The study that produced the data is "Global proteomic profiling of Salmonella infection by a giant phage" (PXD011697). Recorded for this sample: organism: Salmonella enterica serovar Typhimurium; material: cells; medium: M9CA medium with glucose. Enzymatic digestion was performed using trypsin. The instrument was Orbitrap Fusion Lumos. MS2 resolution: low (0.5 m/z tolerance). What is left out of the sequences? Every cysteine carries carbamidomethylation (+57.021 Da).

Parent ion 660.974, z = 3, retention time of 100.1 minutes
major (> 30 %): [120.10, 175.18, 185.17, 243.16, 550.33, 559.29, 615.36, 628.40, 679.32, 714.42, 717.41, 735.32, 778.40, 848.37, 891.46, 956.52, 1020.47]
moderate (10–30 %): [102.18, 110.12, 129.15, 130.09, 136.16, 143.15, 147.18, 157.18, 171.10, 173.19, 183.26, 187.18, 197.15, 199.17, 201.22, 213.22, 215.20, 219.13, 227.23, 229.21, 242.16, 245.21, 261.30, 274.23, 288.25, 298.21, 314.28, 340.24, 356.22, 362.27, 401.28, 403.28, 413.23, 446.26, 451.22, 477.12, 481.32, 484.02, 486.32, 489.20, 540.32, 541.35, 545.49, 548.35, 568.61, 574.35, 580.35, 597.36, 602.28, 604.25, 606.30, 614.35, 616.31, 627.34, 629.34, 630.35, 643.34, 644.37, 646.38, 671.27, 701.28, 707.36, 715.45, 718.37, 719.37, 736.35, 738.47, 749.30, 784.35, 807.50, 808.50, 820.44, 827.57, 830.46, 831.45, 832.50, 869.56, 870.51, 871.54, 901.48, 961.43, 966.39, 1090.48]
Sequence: M[Oxidation]VDDEELLELVEM[Oxidation]EVR, 99%
PTMs: oxidation on M1 and oxidation on M13; Bonds covered: 12 of 15
Fragment ions: a(1) (120.10), y(1)-H2O (157.18), y(1) (175.18), a(2) (219.13), y(2) (274.23), y(3) (403.28), b(4) (477.12), b(8)++ (481.32), y(4) (550.33), b(10)++ (602.28), b(5) (606.30), y(5) (679.32), b(6) (735.32), b(6) isotope (736.35), y(6) (778.40), b(7) (848.37), y(7) (891.46), b(8) (961.43), y(8) (1020.47), b(9) (1090.48)